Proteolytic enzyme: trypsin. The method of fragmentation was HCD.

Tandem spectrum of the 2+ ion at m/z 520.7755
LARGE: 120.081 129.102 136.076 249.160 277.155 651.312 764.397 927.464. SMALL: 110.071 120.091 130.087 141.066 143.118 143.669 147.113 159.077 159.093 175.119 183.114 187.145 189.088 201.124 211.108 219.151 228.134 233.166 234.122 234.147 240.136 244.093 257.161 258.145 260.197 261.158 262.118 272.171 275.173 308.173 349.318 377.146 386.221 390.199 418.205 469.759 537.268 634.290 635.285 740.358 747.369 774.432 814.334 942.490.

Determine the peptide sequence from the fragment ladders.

The precursor is at m/z 520.7755, its charge is 2+, and its neutral mass is 1039.536 Da.

y series read C-terminus first; origin at water plus a proton (19.018):
y1 147.113: +128.095 = K
y2 275.173: +128.060 = Q
y3 390.199: +115.026 = D
y4 537.268: +147.069 = F
y5 651.312: +114.044 = N
y6 764.397: +113.085 = L/I
y7 927.464: +163.067 = Y
From the last y ion up to MH+: 113.08 = L/I

Sequence matched: IYINFDQK (theoretical mass 1039.534 Da). Telling L from I takes more than these masses.

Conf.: almost certain
Peak labels: 120.081 imm. F | 129.102 y1-H2O | 130.087 y1-NH3 | 136.076 imm. Y | 147.113 y1 | 228.134 internal-IN | 244.093 internal-DQ | 249.160 a2 | 257.161 y2-H2O | 258.145 y2-NH3 | 262.118 internal-NF | 275.173 y2 | 277.155 b2 | 377.146 internal-NFD | 390.199 y3 | 537.268 y4 | 634.290 y5-NH3 | 651.312 y5 | 747.369 y6-NH3 | 764.397 y6 | 927.464 y7